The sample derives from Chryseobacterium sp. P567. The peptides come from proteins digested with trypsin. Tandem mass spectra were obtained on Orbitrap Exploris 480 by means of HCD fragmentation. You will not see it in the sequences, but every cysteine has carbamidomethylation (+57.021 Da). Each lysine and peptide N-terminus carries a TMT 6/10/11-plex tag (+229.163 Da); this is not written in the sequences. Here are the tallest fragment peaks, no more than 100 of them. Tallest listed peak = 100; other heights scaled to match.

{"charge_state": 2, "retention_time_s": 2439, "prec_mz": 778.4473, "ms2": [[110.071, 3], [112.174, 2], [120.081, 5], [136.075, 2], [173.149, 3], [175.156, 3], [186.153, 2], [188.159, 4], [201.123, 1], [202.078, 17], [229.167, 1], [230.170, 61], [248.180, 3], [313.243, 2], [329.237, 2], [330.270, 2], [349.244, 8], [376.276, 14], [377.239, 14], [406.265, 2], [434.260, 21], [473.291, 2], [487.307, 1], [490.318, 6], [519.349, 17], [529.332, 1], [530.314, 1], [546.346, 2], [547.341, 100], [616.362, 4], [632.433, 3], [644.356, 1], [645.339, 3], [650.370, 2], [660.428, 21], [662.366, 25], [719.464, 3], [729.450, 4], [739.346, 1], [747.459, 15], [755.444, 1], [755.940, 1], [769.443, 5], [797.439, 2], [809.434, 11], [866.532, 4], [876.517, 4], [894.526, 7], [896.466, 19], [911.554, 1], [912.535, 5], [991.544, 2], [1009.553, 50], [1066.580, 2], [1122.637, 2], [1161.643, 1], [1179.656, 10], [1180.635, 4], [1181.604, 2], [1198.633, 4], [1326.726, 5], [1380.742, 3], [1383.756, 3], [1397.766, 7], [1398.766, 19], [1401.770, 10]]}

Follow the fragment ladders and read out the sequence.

The precursor is at m/z 778.4473, its charge is 2+, and its neutral mass is 1554.880 Da.

Reading the y ions from the C-terminus, with water plus a proton (19.018) as the start:
y1 376.276: +357.258 = K(+229.16)
y2 490.318: +114.042 = N
y4 662.366: +172.048 = a gap that may be D + G (this step gives no order)
y5 809.434: +147.068 = F
y6 896.466: +87.032 = S
y8 1122.637: +226.171 = maybe L/I + L/I
y9 1179.656: +57.019 = G
Intact peptide (MH+) less the final y ion: 376.23 = F with the terminal +229.16

Here is the b series, read from the N-terminus and starting from a proton (1.007):
b1 377.239: +376.232 = F with the terminal +229.16
b2 434.260: +57.021 = G
b3 547.341: +113.081 = L/I
b4 660.428: +113.087 = L/I
b5 747.459: +87.031 = S
b6 894.526: +147.067 = F
b7 1009.553: +115.027 = maybe D
b8 1066.580: +57.027 = G
Whole peptide (MH+, less water) minus the last b ion: 471.30 = a gap that may be K(+229.16) + N (this step gives no order)

Putting the steps together: FGLLSF<gap 115.027>GNK. This is not a full sequence. I and L are not distinguished.

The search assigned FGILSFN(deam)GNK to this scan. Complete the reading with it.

115.027: N(deam), 115.027 by calculation
Its calculated mass is 1554.881 Da, and the precursor gives 1554.880.

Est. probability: 95%
Ions assigned:
376.276  y_1
490.318  y_2
662.366  y_4
809.434  y_5
896.466  y_6
1122.637  y_8
1179.656  y_9
377.239  b_1
434.260  b_2
547.341  b_3
660.428  b_4
747.459  b_5
894.526  b_6
1009.553  b_7
1066.580  b_8
473.291  y_2-NH3
530.314  y_3-NH3
644.356  y_4-H2O
645.339  y_4-NH3
1161.643  y_9-H2O
529.332  b_3-H2O
729.450  b_5-H2O
876.517  b_6-H2O
991.544  b_7-H2O
349.244  a_1
406.265  a_2
519.349  a_3
632.433  a_4
719.464  a_5
866.532  a_6
769.443  parent-H2O++
201.123  internal-LS
120.081  Imm-F
230.170  tag ion